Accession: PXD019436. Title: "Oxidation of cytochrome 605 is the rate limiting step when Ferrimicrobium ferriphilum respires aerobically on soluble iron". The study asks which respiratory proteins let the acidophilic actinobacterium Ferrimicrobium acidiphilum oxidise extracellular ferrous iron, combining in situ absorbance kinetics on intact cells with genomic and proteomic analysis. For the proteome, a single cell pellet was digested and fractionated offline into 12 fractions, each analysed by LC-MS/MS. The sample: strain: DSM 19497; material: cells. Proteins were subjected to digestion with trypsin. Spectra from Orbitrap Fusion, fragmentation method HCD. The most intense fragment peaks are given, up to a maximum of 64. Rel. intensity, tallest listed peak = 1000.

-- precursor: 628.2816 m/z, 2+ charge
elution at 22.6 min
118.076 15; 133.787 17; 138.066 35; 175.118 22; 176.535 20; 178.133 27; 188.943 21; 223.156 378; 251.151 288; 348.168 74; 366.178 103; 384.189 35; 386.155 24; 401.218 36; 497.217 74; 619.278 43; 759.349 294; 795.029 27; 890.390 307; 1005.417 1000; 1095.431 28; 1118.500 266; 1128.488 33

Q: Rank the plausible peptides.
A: HIDMPC[Carbamidomethyl]TPER
ID confidence: 99%

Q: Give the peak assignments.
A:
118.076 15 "unknown"; 133.787 17 "unknown"; 138.066 35 "unknown"; 175.118 22 "y1"; 176.535 20 "unknown"; 178.133 27 "unknown"; 188.943 21 "unknown"; 223.156 378 "a2"; 251.151 288 "b2"; 348.168 74 "b3-H2O"; 366.178 103 "b3"; 384.189 35 "y3-NH3"; 386.155 24 "unknown"; 401.218 36 "y3"; 497.217 74 "b4"; 619.278 43 "prec-H2O++"; 759.349 294 "y6"; 795.029 27 "unknown"; 890.390 307 "y7"; 1005.417 1000 "y8"; 1095.431 28 "unknown"; 1118.500 266 "y9"; 1128.488 33 "unknown"

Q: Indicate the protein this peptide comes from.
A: Carbon monoxide dehydrogenase large chain (cutL4, A0A0D8FQ56), residues 740 to 749.

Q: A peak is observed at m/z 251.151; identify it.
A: The ion at m/z 251.151 is b2, corresponding to the first 2 residues (HI), charge 1+.

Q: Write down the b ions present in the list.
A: b2, b3 and b4.